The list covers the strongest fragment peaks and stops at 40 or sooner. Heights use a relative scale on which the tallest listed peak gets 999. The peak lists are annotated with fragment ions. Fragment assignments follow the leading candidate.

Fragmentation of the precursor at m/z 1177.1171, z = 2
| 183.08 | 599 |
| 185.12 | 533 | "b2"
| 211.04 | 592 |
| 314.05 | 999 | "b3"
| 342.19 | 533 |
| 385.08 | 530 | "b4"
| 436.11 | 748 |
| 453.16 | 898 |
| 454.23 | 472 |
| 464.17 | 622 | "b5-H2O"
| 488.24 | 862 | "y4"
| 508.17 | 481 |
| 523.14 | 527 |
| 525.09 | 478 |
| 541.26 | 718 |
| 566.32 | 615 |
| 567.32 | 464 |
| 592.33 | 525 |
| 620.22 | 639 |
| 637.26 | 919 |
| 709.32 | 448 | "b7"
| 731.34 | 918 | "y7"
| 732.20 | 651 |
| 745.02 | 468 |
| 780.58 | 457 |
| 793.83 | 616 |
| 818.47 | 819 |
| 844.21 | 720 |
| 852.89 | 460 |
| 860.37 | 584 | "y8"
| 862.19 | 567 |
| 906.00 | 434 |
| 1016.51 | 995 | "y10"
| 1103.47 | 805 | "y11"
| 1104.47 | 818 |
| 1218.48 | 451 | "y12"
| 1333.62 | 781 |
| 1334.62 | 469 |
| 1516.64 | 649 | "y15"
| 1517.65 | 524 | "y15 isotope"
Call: ALEAPLNQIANN[+0.9840]SGVEGSVIVEK
Match probability: 70%
Runners-up: ALEAPLNQIAN[+0.9840]NSGVEGSVIVEK (20%)
Too few site-determining ions to place the modification firmly.
From protein: Chaperonin GroEL 1 (groEL1, Q119S1)
Taxon: Trichodesmium erythraeum

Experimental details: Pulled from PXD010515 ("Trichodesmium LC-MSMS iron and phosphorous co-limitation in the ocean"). The sample was prepared from Trichodesmium erythraeum IMS101. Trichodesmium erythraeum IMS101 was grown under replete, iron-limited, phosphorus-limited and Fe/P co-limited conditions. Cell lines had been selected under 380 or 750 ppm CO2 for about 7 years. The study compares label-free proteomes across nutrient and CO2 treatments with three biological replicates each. Conditions of this sample: strain: IMS101. Proteolytic enzyme: trypsin. The mass spectrometer used for acquisition was Orbitrap Fusion. Expect fragment mass errors of up to 0.5 m/z.